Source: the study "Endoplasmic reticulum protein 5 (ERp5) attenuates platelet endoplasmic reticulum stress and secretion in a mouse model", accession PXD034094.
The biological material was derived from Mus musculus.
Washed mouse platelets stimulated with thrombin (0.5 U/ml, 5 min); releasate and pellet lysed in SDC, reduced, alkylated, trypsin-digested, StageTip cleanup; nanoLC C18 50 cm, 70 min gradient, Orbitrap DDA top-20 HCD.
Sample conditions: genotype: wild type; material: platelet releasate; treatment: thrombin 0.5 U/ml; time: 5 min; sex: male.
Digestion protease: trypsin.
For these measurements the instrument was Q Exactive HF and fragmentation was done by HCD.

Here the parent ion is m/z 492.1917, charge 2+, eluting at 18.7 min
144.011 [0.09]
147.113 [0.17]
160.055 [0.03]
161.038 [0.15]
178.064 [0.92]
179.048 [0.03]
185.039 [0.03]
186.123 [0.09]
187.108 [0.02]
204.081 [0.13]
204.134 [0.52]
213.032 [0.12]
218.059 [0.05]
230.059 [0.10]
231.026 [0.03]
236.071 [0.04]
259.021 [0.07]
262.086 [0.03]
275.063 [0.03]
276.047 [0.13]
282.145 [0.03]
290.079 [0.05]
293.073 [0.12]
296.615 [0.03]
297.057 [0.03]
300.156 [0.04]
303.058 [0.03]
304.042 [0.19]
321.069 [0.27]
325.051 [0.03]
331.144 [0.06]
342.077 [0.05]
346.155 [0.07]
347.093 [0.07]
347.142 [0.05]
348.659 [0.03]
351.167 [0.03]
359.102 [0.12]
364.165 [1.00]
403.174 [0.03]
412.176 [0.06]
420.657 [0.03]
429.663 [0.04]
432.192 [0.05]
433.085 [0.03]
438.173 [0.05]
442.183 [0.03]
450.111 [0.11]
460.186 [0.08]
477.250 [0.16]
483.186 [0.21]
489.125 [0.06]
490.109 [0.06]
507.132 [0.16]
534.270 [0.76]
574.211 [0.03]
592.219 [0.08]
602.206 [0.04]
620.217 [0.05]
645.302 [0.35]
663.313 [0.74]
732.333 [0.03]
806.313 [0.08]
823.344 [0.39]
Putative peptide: C[Carbamidomethyl]C[Carbamidomethyl]EGIC[Carbamidomethyl]GK
Conf.: 0.99
Other contenders: n/a
Molecular formula: C36H62N12O14S3
Intensity explained: 68%
Bonds covered: 7 of 7
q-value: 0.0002
Observed mass: 982.369 Da
Order taken from the database: none
Fragment annotation: [(147.113, "y1"), (186.123, "y2-H2O"), (187.108, "y2-NH3"), (204.134, "y2"), (218.059, "internal-C[Carbamidomethyl]G"), (262.086, "internal-C[Carbamidomethyl]E-CO"), (282.145, "internal-EGI-H2O"), (290.079, "internal-C[Carbamidomethyl]E"), (293.073, "a2"), (300.156, "internal-EGI"), (303.058, "b2-H2O"), (321.069, "b2"), (331.144, "internal-GIC[Carbamidomethyl]"), (346.155, "y3-H2O"), (347.142, "y3-NH3"), (364.165, "y3"), (403.174, "y7-H2O²⁺"), (412.176, "y7²⁺"), (450.111, "b3"), (460.186, "internal-C[Carbamidomethyl]EGI"), (477.250, "y4"), (483.186, "prec-H2O²⁺"), (489.125, "b4-H2O"), (507.132, "b4"), (534.270, "y5"), (592.219, "a5"), (602.206, "b5-H2O"), (620.217, "b5"), (645.302, "y6-H2O"), (663.313, "y6"), (806.313, "y7-NH3"), (823.344, "y7")]